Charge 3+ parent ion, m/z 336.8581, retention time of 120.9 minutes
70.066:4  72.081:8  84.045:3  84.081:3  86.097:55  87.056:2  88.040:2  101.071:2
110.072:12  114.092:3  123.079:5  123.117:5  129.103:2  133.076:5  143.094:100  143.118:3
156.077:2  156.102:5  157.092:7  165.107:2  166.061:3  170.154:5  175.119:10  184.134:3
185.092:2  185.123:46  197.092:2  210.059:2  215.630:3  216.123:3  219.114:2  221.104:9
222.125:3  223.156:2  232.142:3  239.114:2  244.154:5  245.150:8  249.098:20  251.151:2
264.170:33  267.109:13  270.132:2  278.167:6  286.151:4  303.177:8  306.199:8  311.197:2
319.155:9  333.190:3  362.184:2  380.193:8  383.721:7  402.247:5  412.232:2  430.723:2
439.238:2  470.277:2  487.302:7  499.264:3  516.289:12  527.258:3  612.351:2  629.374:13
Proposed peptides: {"IEHINVQR": "almost certain, 99%"}
Modified residues: none | Chemical formula: C43H73N15O13 | Monoisotopic mass: 1007.5512 Da | Share of listed intensity explained: 30% | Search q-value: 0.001 | Protein's organism: Caenorhabditis elegans | Observed mass: 1007.552 Da
Identified fragments:
175.119  y1 +R
303.177  y2 +Q
402.247  y3 +V
516.289  y4 +N
629.374  y5 +I
383.721  y6^2 +H
380.193  b3 +IEH
286.151  y2-NH3
499.264  y4-NH3
612.351  y5-NH3
439.238  y7-H2O^2
362.184  b3-H2O
72.081  imm V
84.045  imm E-H2O
86.097  imm L/I
87.056  imm N
101.071  imm Q
110.072  imm H

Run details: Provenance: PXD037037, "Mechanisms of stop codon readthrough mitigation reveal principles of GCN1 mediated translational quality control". Species listed for the study: Caenorhabditis elegans and Homo sapiens. Proteins were digested with trypsin. The measurements used Q Exactive HF as the mass spectrometer and HCD for fragmentation.